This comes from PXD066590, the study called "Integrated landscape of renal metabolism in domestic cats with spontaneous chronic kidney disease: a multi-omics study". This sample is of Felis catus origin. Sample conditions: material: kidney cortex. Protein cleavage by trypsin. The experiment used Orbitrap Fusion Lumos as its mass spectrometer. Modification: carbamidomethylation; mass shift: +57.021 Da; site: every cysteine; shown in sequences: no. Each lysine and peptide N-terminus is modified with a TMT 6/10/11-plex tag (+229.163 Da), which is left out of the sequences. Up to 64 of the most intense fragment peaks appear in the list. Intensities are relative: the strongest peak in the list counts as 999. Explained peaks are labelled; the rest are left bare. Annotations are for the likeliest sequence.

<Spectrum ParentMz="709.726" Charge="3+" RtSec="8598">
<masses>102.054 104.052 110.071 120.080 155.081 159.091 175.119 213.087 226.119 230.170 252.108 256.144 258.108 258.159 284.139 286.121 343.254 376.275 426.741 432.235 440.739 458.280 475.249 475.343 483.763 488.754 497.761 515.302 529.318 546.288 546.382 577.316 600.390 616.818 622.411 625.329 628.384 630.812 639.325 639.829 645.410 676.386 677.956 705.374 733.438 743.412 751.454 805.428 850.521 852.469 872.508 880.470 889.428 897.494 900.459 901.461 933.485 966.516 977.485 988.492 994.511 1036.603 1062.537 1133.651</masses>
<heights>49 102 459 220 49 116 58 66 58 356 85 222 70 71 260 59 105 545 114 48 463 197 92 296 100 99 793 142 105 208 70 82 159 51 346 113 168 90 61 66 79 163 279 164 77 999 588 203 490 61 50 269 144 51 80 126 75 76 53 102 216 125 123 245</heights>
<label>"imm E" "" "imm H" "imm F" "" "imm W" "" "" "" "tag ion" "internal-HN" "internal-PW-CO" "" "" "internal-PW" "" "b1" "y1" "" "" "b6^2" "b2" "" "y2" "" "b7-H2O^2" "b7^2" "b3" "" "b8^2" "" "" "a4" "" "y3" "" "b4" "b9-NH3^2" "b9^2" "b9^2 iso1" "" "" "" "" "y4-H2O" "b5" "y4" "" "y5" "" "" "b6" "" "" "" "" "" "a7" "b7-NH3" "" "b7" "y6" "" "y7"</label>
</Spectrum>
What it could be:
  LDGIDHNPWVEFVK [0.99]
Mods: only the fixed ones
Chemical formula: C94[13C]8H153N21[15N]2O26
Monoisotopic mass: 2126.1566 Da
Stretches of unproven order: none